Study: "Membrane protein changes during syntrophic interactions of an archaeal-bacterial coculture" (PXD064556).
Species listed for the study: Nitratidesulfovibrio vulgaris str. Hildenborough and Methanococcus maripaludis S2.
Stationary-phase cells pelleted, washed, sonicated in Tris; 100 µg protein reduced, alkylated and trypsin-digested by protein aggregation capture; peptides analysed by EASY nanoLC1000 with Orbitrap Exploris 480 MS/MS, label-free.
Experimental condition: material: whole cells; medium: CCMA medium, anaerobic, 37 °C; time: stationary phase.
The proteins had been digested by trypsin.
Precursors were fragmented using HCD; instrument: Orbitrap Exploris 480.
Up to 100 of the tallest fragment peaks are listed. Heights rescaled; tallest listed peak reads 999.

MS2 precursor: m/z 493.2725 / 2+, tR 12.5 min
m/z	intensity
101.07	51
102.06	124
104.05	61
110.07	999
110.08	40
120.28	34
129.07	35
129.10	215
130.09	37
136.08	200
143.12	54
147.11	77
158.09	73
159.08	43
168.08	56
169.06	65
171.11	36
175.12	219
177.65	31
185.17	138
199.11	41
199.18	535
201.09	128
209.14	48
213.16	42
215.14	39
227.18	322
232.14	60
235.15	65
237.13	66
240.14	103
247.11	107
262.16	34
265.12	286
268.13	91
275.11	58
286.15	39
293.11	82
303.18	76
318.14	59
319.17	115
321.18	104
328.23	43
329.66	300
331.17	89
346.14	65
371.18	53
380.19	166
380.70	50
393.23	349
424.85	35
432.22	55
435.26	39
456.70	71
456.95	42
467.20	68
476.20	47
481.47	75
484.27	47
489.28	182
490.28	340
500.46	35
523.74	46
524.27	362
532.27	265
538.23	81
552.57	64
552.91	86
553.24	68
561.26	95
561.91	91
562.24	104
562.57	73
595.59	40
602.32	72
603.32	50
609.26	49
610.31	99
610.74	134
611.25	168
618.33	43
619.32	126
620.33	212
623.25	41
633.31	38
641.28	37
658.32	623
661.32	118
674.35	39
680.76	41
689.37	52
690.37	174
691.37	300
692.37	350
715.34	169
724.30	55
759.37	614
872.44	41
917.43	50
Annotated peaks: 175.12 -> y1, 303.18 -> y2, 432.22 -> y3, 561.26 -> y4, 658.32 -> y5, 329.66 -> y5^2, 759.37 -> y6, 380.19 -> y6^2, 227.18 -> b2, 328.23 -> b3, 158.09 -> y1-NH3, 286.15 -> y2-NH3, 641.28 -> y5-NH3, 371.18 -> y6-H2O^2, 199.18 -> a2, 484.27 -> precursor-H2O^2, 101.07 -> imm. Q, 102.06 -> imm. E
Suggested sequence: LITPEEQR [high]
Molecular formula: C42H72N12O15 | Calculated mass: 984.5240 Da | Explained intensity: 28% | Bonds covered: 6 of 7 | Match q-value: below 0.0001 | Protein match: Response regulator (DVU_2580, Q728M3) | Location: 462-469 | Protein's organism: Nitratidesulfovibrio vulgaris | Measured neutral mass: 984.530 Da | Order not fixed by the main ion series: none